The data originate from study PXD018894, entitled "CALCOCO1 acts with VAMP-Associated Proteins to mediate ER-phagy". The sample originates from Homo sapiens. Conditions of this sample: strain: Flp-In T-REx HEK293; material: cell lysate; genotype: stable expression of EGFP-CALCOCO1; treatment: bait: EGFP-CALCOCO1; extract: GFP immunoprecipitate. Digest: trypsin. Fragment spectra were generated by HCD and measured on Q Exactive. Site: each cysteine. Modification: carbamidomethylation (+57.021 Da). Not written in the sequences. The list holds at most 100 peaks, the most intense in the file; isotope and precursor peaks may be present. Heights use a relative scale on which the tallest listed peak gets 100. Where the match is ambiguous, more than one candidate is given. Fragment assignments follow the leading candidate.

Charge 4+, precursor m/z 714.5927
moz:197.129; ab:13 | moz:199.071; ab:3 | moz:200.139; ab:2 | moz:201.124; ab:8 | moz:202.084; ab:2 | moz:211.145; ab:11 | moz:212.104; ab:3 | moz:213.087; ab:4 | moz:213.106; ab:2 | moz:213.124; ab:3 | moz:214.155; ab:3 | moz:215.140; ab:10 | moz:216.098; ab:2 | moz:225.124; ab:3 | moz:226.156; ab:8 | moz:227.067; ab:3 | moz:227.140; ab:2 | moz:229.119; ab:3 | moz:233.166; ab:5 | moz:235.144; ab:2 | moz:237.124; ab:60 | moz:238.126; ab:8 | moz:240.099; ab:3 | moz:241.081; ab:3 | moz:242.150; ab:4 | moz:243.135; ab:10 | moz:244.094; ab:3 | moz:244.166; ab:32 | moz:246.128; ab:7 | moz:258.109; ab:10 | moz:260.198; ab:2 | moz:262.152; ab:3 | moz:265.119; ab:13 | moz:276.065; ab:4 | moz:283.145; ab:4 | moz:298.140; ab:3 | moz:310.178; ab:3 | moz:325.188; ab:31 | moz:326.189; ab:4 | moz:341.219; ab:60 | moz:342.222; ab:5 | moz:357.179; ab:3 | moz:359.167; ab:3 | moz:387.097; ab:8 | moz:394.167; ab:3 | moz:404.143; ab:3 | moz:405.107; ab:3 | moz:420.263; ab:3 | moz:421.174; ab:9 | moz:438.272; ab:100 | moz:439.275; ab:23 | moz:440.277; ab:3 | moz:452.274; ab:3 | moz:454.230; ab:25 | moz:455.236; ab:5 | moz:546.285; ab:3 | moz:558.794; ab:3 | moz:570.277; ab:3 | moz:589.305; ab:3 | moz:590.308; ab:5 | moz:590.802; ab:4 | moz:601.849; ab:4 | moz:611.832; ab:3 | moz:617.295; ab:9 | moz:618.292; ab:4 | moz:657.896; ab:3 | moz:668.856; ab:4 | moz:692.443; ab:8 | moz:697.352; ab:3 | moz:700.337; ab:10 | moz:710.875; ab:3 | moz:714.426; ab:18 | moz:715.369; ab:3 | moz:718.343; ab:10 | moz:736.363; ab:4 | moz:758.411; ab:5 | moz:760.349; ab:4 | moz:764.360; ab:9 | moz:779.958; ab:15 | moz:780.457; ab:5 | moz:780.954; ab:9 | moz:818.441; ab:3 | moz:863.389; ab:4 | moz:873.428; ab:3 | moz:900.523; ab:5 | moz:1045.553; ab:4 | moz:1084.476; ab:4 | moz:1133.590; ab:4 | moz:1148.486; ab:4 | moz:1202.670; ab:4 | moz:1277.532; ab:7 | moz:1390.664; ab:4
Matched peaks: 244.166 -> y2 +PK; 341.219 -> y3 +P; 438.272 -> y4 +P; 265.119 -> b2 +TY; 589.305 -> b5 +PVQ; 718.343 -> b6 +E; 226.156 -> y2-H2O; 227.140 -> y2-NH3; 420.263 -> y4-H2O; 590.308 -> y10-H2O²⁺; 590.802 -> y10-NH3²⁺; 700.337 -> b6-H2O; 863.389 -> b7-H2O; 237.124 -> a2; 197.129 -> internal PV; 214.155 -> internal IQ-CO; 215.140 -> internal LE-CO; 225.124 -> internal LE-H2O; 240.099 -> internal QE-H2O; 242.150 -> internal IQ; 243.135 -> internal LE; 258.109 -> internal QE; 276.065 -> internal DC; 325.188 -> internal PVQ; 357.179 -> internal VQE; 387.097 -> internal EDC-H2O; 405.107 -> internal EDC; 421.174 -> internal QEY; 454.230 -> internal PVQE; 617.295 -> internal PVQEY; 764.360 -> internal PVQEYF; 238.126 -> a2 13C; 326.189 -> internal PVQ 13C; 342.222 -> y3 13C; 439.275 -> y4 13C; 440.277 -> y4 13C2; 455.236 -> internal PVQE 13C; 618.292 -> internal PVQEY 13C
Peptide: TYPVQEYFLEDCIQM[Oxidation]THFVPPPK
Match confidence: good
Formula: C132H191N29O38S2
Source protein: ATP-dependent RNA helicase A (DHX9, Q08211)
Location: 567-589
Species: Homo sapiens
Observed mass: 2854.342 Da